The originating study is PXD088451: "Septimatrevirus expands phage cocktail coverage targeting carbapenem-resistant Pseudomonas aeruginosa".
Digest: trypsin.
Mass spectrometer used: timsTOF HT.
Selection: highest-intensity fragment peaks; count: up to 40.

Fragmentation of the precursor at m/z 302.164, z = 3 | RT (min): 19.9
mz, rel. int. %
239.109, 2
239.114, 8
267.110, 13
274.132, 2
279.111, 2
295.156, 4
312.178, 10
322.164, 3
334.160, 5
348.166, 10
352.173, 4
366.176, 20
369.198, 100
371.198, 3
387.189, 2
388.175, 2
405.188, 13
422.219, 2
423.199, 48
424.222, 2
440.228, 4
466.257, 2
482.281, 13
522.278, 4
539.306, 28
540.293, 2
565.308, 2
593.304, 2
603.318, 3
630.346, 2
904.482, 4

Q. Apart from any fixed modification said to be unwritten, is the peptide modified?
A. No.

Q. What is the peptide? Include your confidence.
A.
  HEVGIGHR, 99%

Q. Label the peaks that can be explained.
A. 239.114: a2 | 267.110: b2 | 295.156: y2-NH3 | 312.178: y2 | 348.166: b3-H2O | 352.173: y3-NH3 | 366.176: b3 | 369.198: y3 | 405.188: b4-H2O | 423.199: b4 | 482.281: y4 | 522.278: y5-NH3 | 539.306: y5 | 565.308: a6 | 593.304: b6

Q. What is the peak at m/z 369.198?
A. The signal at m/z 369.198 is annotated y3: the last 3 residues (GHR), charge 1+.

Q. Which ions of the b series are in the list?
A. b2, b3, b4 and b6.